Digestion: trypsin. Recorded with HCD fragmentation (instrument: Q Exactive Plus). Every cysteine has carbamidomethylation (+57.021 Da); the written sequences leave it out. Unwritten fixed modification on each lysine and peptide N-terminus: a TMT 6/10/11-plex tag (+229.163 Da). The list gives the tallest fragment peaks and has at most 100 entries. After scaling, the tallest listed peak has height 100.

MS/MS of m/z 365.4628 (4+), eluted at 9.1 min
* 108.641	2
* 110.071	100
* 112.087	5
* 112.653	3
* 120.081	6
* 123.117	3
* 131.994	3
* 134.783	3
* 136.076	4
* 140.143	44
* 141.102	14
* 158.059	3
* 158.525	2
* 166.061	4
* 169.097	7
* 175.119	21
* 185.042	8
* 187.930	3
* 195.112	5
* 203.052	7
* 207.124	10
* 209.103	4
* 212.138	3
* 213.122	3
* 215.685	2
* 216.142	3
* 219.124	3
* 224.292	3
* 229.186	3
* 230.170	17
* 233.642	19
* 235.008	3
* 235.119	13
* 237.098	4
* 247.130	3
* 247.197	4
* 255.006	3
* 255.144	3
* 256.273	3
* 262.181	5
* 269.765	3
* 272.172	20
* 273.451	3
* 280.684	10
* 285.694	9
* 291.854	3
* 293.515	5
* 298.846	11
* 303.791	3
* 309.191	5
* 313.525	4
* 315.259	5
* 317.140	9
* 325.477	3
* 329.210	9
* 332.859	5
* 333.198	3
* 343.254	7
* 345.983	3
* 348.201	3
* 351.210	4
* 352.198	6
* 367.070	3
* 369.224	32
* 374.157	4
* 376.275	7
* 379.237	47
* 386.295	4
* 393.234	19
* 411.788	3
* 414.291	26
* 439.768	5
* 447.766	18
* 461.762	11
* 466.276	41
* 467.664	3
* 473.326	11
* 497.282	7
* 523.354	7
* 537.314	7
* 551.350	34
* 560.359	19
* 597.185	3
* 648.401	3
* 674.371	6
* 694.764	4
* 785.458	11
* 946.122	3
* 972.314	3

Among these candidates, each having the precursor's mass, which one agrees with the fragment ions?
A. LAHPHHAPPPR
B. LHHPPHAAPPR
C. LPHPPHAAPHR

A, sequence LAHPHHAPPPR. How many b and y ions match? 15 for A, 5 for B and 2 for C.

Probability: 99%
Ion assignments: H immonium (110.071), R-17 immonium (112.087), internal AP-28 (141.102), internal AP (169.097), y1 (175.119), internal PP (195.112), internal HP-28 (207.124), internal AH (209.103), tag ion (230.170), y4(2+) (233.642), internal HP (235.119), y2-17 (255.144), y2 (272.172), a1 (315.259), b1 (343.254), y3-17 (352.198), y3 (369.224), a2 (386.295), b5(2+) (393.234), b2 (414.291), b6(2+) (461.762), y4 (466.276), b7(2+) (497.282), a3 (523.354), y5 (537.314), b3 (551.350), b4 (648.401), y6 (674.371), b5 (785.458)